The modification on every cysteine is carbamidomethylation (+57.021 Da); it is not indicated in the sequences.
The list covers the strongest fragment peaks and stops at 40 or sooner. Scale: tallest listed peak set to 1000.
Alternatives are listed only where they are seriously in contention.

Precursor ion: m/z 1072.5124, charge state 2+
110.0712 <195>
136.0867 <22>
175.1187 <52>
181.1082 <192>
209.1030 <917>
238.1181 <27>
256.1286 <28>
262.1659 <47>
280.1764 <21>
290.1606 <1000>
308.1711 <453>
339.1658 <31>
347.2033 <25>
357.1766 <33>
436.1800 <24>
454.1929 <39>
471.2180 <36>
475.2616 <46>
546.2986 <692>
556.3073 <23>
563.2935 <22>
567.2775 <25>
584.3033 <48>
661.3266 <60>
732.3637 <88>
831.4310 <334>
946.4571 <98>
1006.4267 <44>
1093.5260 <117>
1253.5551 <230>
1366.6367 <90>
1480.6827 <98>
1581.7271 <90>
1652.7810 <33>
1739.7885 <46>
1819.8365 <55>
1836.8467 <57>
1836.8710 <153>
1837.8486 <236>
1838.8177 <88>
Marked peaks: 290.1606 = b3-18 | 209.1030 = b2 | 546.2986 = y6 | 308.1711 = b3 | 831.4310 = y9 | 1253.5551 = y12 | 110.0712 = imm(H) | 181.1082 = a2 | 1093.5260 = y11 | 1480.6827 = y14 | 946.4571 = y10 | 1366.6367 = y13 | 1581.7271 = y15 | 732.3637 = y8 | 661.3266 = y7 | 1836.8467 = y18 | 1819.8365 = y18-17 | 175.1187 = y1 | 584.3033 = PSATNL internal | 1739.7885 = y17 | 475.2616 = y5 | 471.2180 = PSATN internal | 357.1766 = PSAT internal | 1652.7810 = y16 | 256.1286 = PSA internal | 238.1181 = PSA-18 internal | 347.2033 = y3 | 563.2935 = b6 | 280.1764 = a3
Candidate peptides:
1. HAVPSATNLCFDVADAGAATR 99%
Modified residues: only the fixed ones
Intensity explained: 88%
Bonds covered: 17 of 20
Precursor neutral mass: 2143.010 Da

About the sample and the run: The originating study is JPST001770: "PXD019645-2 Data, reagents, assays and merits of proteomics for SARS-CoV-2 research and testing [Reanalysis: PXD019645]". Enzyme used for proteolysis: trypsin. Instrument of acquisition: Orbitrap Fusion Lumos.